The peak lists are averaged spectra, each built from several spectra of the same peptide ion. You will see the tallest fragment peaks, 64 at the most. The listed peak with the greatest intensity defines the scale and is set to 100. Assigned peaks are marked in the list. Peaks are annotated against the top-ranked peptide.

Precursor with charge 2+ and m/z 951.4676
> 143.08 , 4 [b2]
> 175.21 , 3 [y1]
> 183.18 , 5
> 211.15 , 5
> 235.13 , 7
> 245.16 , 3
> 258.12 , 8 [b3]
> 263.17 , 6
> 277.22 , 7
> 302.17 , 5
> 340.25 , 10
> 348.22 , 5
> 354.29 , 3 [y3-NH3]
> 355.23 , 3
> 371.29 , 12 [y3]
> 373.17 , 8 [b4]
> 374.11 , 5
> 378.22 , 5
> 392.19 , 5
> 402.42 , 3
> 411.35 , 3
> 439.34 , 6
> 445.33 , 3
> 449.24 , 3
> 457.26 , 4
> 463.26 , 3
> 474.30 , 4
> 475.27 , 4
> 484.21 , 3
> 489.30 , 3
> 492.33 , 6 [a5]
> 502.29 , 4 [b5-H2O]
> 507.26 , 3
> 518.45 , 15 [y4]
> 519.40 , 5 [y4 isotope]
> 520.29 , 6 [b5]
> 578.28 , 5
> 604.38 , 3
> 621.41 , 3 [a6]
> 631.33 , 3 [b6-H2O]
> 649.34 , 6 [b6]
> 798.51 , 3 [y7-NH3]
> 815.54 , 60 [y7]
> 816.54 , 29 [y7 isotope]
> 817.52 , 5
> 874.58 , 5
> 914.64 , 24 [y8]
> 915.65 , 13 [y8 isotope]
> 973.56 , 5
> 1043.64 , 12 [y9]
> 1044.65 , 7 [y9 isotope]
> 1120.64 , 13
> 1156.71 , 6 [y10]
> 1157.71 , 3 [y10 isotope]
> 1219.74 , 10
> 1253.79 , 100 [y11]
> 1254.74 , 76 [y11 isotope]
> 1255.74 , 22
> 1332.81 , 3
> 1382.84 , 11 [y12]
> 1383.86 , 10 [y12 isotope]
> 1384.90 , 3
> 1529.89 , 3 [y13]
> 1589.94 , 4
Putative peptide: AADDFEPLEVPAEFPVR
ID confidence: 0.99
Elemental formula: C87H128N20O28; Calculated monoisotopic mass: 1900.9207 Da; Order not shown by the fragments: P11-E13, P15-V16

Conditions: Species: Zea mays. Precursor fragmentation: HCD. Fragment m/z values are accurate only to about 0.5.